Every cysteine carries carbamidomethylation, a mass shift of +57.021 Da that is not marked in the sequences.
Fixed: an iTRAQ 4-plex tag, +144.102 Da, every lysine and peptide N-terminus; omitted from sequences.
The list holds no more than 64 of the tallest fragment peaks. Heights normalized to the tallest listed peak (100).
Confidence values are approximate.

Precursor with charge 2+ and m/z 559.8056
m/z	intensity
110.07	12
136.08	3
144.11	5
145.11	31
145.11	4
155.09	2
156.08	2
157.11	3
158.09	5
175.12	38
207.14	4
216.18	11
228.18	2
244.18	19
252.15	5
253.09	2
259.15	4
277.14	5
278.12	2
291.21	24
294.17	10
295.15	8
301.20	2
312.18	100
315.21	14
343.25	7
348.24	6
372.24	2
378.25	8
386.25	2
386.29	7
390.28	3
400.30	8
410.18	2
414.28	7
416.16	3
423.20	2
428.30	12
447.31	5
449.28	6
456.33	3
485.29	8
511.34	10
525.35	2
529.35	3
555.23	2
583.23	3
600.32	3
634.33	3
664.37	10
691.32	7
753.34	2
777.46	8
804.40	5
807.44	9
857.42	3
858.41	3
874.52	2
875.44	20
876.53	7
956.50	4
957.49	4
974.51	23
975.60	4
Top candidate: VALTYDHR
Confidence: 99%
PTMs: only the fixed ones; Chemical formula: C47[13C]3H79N14[15N]O14; Monoisotopic mass: 1117.6002 Da; Precursor mass error: -3.2 ppm; Bond coverage: 6 of 7; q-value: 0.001; From protein: Dihydrolipoyllysine-residue succinyltransferase component of 2-oxoglutarate dehydrogenase complex, mitochondrial (Dlst, Q9D2G2); Protein positions: 419-426; Measured neutral mass: 1117.597 Da; Termini: one end was not made by the enzyme
Fragment assignments:
Imm-H: 110.07
Imm-Y: 136.08
tag ion: 145.11
y1-H2O: 157.11
y1-NH3: 158.09
y1: 175.12
a1: 216.18
b1: 244.18
int DH: 253.09
y2-H2O: 294.17
y2-NH3: 295.15
y2: 312.18
b2: 315.21
a3: 400.30
y3-NH3: 410.18
int YDH: 416.16
b3: 428.30
b4-H2O: 511.34
b4: 529.35
y5: 691.32
y6: 804.40
b6: 807.44
y7-H2O: 857.42
y7-NH3: 858.41
y7: 875.44

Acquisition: The material is from Mus musculus. Sample details: material: sperm; itraq mix: Cmtm4 knockout and wild type. The digest was prepared with trypsin. The measurements were made on Q Exactive.